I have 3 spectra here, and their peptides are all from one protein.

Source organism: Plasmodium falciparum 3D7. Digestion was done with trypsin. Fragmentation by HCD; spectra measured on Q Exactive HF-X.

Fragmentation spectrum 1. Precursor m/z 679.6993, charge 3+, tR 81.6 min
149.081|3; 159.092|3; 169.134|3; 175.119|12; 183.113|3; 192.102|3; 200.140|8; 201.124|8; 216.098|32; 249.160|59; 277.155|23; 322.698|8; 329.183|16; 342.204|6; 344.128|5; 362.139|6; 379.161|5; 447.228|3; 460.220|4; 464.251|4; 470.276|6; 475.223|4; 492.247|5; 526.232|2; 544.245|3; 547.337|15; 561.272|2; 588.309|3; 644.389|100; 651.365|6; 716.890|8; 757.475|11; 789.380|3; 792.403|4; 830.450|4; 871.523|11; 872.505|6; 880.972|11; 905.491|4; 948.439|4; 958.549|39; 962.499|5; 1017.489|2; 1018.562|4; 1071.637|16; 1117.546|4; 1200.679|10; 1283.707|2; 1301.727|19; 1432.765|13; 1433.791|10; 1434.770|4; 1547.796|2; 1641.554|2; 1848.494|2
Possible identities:
  IYTNIMTEISNLPPFKR [0.99]
Fragment annotation:
149.081|3 <?>; 159.092|3 <?>; 169.134|3 <?>; 175.119|12 <y1>; 183.113|3 <int(IS-H2O)>; 192.102|3 <?>; 200.140|8 <?>; 201.124|8 <int(IS)>; 216.098|32 <int(TN)>; 249.160|59 <a2>; 277.155|23 <b2>; 322.698|8 <y5++>; 329.183|16 <int(TNI)>; 342.204|6 <?>; 344.128|5 <int(MTE-H2O)>; 362.139|6 <int(MTE)>; 379.161|5 <int(YTN)>; 447.228|3 <?>; 460.220|4 <int(TNIM)>; 464.251|4 <a4>; 470.276|6 <int(PPFK)>; 475.223|4 <b4-NH3>; 492.247|5 <b4>; 526.232|2 <?>; 544.245|3 <?>; 547.337|15 <y4>; 561.272|2 <?>; 588.309|3 <b5-NH3>; 644.389|100 <y5>; 651.365|6 <y11++>; 716.890|8 <y12++>; 757.475|11 <y6>; 789.380|3 <?>; 792.403|4 <?>; 830.450|4 <y14++>; 871.523|11 <y7>; 872.505|6 <?>; 880.972|11 <y15++>; 905.491|4 <?>; 948.439|4 <?>; 958.549|39 <y8>; 962.499|5 <y16++>; 1017.489|2 <?>; 1018.562|4 <?>; 1071.637|16 <y9>; 1117.546|4 <?>; 1200.679|10 <y10>; 1283.707|2 <y11-H2O>; 1301.727|19 <y11>; 1432.765|13 <y12>; 1433.791|10 <?>; 1434.770|4 <?>; 1547.796|2 <?>; 1641.554|2 <?>; 1848.494|2 <?>

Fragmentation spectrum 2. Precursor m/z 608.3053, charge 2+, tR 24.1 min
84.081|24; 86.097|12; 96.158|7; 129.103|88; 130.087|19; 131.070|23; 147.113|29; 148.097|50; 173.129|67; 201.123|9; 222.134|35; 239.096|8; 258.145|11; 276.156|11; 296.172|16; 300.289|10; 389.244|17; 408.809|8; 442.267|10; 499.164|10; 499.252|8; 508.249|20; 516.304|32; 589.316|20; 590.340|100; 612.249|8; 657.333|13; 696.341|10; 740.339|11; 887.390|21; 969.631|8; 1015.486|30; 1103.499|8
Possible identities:
  SLKDDHMLEK [0.99]
Fragment annotation:
84.081|24 <imm K-NH3>; 86.097|12 <imm L/I>; 96.158|7 <?>; 129.103|88 <y1-H2O>; 130.087|19 <y1-NH3>; 131.070|23 <?>; 147.113|29 <y1>; 148.097|50 <?>; 173.129|67 <a2>; 201.123|9 <b2>; 222.134|35 <?>; 239.096|8 <?>; 258.145|11 <y2-H2O>; 276.156|11 <y2>; 296.172|16 <?>; 300.289|10 <?>; 389.244|17 <y3>; 408.809|8 <?>; 442.267|10 <?>; 499.164|10 <int(DDHM)>; 499.252|8 <y8-H2O++>; 508.249|20 <y8++>; 516.304|32 <?>; 589.316|20 <?>; 590.340|100 <?>; 612.249|8 <?>; 657.333|13 <y5>; 696.341|10 <b6>; 740.339|11 <?>; 887.390|21 <y7>; 969.631|8 <?>; 1015.486|30 <y8>; 1103.499|8 <?>

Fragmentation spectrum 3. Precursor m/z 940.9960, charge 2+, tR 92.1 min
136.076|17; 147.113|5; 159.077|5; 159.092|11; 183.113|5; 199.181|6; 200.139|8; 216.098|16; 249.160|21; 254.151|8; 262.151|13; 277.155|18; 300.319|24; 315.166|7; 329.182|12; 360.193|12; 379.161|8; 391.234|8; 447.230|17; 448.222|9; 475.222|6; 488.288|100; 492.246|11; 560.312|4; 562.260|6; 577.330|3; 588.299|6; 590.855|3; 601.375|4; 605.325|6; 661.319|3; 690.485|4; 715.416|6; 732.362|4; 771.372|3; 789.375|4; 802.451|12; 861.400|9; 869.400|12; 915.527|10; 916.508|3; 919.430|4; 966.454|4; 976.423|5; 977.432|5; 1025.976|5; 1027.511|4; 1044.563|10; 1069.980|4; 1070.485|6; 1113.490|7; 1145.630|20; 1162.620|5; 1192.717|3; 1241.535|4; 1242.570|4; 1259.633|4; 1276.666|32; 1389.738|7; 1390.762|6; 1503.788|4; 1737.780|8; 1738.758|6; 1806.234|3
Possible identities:
  IYTNIMTEISNLPPFK [0.99]
Fragment annotation:
136.076|17 <imm Y>; 147.113|5 <y1>; 159.077|5 <?>; 159.092|11 <?>; 183.113|5 <?>; 199.181|6 <?>; 200.139|8 <?>; 216.098|16 <int(TN)>; 249.160|21 <a2>; 254.151|8 <?>; 262.151|13 <?>; 277.155|18 <b2>; 300.319|24 <?>; 315.166|7 <int(ISN)>; 329.182|12 <int(TNI)>; 360.193|12 <b3-H2O>; 379.161|8 <int(YTN)>; 391.234|8 <y3>; 447.230|17 <?>; 448.222|9 <?>; 475.222|6 <b4-NH3>; 488.288|100 <y4>; 492.246|11 <b4>; 560.312|4 <?>; 562.260|6 <?>; 577.330|3 <?>; 588.299|6 <b5-NH3>; 590.855|3 <?>; 601.375|4 <y5>; 605.325|6 <b5>; 661.319|3 <?>; 690.485|4 <?>; 715.416|6 <y6>; 732.362|4 <?>; 771.372|3 <?>; 789.375|4 <?>; 802.451|12 <y7>; 861.400|9 <?>; 869.400|12 <?>; 915.527|10 <y8>; 916.508|3 <?>; 919.430|4 <?>; 966.454|4 <b8>; 976.423|5 <?>; 977.432|5 <?>; 1025.976|5 <?>; 1027.511|4 <?>; 1044.563|10 <y9>; 1069.980|4 <?>; 1070.485|6 <?>; 1113.490|7 <?>; 1145.630|20 <y10>; 1162.620|5 <?>; 1192.717|3 <?>; 1241.535|4 <?>; 1242.570|4 <?>; 1259.633|4 <y11-NH3>; 1276.666|32 <y11>; 1389.738|7 <y12>; 1390.762|6 <?>; 1503.788|4 <y13>; 1737.780|8 <?>; 1738.758|6 <?>; 1806.234|3 <?>

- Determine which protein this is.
  Acyl-CoA synthetase (PF3D7_0731600, Q8I6Z1).

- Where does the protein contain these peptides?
  IYTNIMTEISNLPPFK (391-406), IYTNIMTEISNLPPFKR (391-407), SLKDDHMLEK (631-640).

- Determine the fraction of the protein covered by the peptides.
  27 of 811 residues, which is 3%.